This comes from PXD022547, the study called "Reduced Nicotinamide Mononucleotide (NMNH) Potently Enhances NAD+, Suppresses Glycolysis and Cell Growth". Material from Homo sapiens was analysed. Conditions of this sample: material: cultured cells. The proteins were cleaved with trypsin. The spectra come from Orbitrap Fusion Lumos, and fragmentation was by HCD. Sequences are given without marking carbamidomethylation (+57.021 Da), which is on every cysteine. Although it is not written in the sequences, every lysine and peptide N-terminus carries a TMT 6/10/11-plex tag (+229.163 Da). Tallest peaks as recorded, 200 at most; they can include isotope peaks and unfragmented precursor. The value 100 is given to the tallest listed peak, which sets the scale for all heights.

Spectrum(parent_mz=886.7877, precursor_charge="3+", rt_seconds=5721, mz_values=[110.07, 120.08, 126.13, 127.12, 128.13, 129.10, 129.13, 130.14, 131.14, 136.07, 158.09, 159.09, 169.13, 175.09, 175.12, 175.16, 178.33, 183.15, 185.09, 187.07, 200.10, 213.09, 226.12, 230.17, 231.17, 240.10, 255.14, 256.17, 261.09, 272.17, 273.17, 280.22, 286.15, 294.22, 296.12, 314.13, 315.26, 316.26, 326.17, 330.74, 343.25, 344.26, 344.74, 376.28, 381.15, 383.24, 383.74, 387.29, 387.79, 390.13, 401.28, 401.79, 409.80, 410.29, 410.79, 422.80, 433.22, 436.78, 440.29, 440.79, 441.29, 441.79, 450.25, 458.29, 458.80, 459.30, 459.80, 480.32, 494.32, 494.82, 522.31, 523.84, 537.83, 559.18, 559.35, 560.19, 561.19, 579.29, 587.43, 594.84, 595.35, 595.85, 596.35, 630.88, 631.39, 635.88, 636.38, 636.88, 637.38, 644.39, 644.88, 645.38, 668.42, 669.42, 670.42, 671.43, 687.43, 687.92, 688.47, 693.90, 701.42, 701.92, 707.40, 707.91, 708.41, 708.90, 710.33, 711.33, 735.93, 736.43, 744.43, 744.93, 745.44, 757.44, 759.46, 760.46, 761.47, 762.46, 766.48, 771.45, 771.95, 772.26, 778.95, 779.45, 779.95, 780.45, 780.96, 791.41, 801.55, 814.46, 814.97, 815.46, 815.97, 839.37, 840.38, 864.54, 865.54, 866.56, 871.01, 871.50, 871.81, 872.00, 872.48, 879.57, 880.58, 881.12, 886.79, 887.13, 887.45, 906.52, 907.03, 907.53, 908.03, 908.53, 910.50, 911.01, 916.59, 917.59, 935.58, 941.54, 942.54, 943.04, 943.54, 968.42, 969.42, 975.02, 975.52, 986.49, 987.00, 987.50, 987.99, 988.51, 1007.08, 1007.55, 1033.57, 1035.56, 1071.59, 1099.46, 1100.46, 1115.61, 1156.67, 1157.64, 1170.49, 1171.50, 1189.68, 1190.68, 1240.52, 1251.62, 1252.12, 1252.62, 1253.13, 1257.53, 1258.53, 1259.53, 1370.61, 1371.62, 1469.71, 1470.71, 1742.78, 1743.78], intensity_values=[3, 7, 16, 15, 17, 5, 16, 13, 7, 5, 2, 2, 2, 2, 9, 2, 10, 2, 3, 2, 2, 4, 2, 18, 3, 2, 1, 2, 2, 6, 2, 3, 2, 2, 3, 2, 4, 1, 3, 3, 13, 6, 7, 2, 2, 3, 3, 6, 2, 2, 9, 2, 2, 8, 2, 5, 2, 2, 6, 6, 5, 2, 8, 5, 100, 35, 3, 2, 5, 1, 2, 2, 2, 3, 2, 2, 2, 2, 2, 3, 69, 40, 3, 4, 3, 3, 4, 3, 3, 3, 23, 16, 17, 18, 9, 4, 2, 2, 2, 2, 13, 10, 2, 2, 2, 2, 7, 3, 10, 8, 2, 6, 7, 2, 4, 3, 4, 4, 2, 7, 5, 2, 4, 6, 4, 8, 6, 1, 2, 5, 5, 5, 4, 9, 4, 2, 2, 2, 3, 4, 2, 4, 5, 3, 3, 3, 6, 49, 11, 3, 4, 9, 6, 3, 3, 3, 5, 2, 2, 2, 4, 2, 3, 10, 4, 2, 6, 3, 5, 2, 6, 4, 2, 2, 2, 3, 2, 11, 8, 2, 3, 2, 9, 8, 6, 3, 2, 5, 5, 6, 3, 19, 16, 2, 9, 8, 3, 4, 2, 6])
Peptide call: KTLN[Deamidated]ASDVLSAMEEMEFQR, 99%
Chemical formula: C108[13C]8H190N26[15N]2O38S2 | Mass error: -1.3 ppm | Bonds covered: 17 of 18 | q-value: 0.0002 | Protein: DNA polymerase epsilon subunit 3 (POLE3, Q9NRF9) | Location: 62-80 | Organism: Homo sapiens | Order taken from the database: F17-Q18
Fragment ions: 120.08 [imm F], 126.13 [tag reporter], 127.12 [tag reporter], 128.13 [tag reporter], 129.13 [tag reporter], 130.14 [tag reporter], 131.14 [tag reporter], 158.09 [y1-NH3], 175.12 [y1], 187.07 [N[Deamidated]A internal], 230.17 [whole tag], 231.17 [whole tag 13C], 286.15 [y2-NH3], 294.22 [b1^2+], 344.74 [b2^2+], 390.13 [MEE internal], 401.28 [b3^2+], 401.79 [b3^2+ 13C], 433.22 [y3-NH3], 450.25 [y3], 458.80 [b4^2+], 459.30 [b4^2+ 13C], 459.80 [b4^2+ 13C2], 494.32 [b5^2+], 494.82 [b5^2+ 13C], 537.83 [b6^2+], 579.29 [y4], 587.43 [b1], 595.35 [b7^2+], 595.85 [b7^2+ 13C], 596.35 [b7^2+ 13C2], 635.88 [b8-H2O^2+], 636.38 [b8-H2O^2+ 13C], 636.88 [b8-H2O^2+ 13C2], 637.38 [b8-H2O^2+ 13C3], 644.88 [b8^2+], 645.38 [b8^2+ 13C], 688.47 [b2], 701.42 [b9^2+], 701.92 [b9^2+ 13C], 710.33 [y5], 711.33 [y5 13C], 735.93 [b10-H2O^2+], 736.43 [b10-H2O^2+ 13C], 744.93 [b10^2+], 745.44 [b10^2+ 13C], 771.45 [b11-H2O^2+], 771.95 [b11-H2O^2+ 13C], 780.45 [b11^2+], 780.96 [b11^2+ 13C], 801.55 [b3], 839.37 [y6], 840.38 [y6 13C], 881.12 [prec-NH3^3+], 886.79 [prec^3+], 910.50 [b13^2+], 911.01 [b13^2+ 13C], 916.59 [b4], 917.59 [b4 13C], 968.42 [y7], 969.42 [y7 13C], 975.02 [b14^2+], 975.52 [b14^2+ 13C], 1099.46 [y8], 1100.46 [y8 13C], 1170.49 [y9], 1171.50 [y9 13C], 1189.68 [b7], 1190.68 [b7 13C], 1257.53 [y10], 1258.53 [y10 13C], 1259.53 [y10 13C2], 1370.61 [y11], 1371.62 [y11 13C], 1742.78 [y15]